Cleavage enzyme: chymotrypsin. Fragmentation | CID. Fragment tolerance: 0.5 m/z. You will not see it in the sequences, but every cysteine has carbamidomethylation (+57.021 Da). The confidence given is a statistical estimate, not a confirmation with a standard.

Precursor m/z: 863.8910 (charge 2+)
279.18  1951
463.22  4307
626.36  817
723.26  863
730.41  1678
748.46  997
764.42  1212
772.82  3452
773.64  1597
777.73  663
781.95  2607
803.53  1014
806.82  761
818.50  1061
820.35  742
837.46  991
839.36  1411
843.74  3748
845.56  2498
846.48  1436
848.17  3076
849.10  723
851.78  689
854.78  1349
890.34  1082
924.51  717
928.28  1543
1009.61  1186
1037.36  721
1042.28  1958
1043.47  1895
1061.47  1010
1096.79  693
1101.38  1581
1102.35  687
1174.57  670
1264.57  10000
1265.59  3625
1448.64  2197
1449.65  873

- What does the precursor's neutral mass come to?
  1725.767 Da, found by subtracting 1.00728 from the m/z and multiplying the difference by 2.

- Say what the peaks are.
    279.18 y2 +PY
  463.22 y4 +PS
  626.36 y5 +Y
  837.46 y7 +PN
  924.51 y8 +S
  1061.47 y9 +H
  1174.57 y10 +I
  772.82 y14++
  890.34 b9
  1101.38 b11 +PN
  1264.57 b12 +Y
  1448.64 b14 +PS
  723.26 y6-NH3
  820.35 y7-NH3
  854.78 p-H2O++
  1102.35 b11 isotope
  1265.59 b12 isotope
  1449.65 b14 isotope

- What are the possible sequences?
  (pyro)-QAPSGEIHSPNYPSPY [very strong, 99%]

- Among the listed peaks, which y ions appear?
  y2, y4, y5, y7, y8, y9, y10 and y14.